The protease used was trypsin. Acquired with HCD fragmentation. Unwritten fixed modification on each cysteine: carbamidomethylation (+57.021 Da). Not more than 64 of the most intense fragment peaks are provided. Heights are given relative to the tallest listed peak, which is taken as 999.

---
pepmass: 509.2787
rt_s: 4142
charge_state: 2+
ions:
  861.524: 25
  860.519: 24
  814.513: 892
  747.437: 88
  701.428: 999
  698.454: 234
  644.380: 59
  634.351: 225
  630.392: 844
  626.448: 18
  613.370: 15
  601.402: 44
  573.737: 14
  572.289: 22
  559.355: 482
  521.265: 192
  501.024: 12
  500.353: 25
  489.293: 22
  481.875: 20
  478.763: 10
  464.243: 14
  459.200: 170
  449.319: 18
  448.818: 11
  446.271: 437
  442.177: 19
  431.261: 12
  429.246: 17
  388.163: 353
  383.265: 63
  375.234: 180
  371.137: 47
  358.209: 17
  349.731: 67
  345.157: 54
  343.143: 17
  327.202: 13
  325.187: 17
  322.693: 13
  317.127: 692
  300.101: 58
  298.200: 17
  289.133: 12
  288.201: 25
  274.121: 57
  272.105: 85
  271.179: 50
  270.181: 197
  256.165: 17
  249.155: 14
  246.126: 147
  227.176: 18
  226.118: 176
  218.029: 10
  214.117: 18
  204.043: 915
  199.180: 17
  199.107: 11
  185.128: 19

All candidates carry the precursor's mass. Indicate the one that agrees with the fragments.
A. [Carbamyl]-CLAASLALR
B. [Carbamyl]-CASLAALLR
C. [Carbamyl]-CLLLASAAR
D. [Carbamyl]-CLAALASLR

Select D ([Carbamyl]-CLAALASLR). The b and y ion matches total 9 for A, 3 for B, 4 for C and 12 for D.

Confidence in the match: very strong
Peak identities: 288.201 = y2; 375.234 = y3; 446.271 = y4; 559.355 = y5; 630.392 = y6; 701.428 = y7; 814.513 = y8; 204.043 = b1; 317.127 = b2; 388.163 = b3; 459.200 = b4; 572.289 = b5; 271.179 = y2-NH3; 358.209 = y3-NH3; 429.246 = y4-NH3; 613.370 = y6-NH3; 289.133 = a2; 185.128 = int(LA); 256.165 = int(LAA); 327.202 = int(AALA)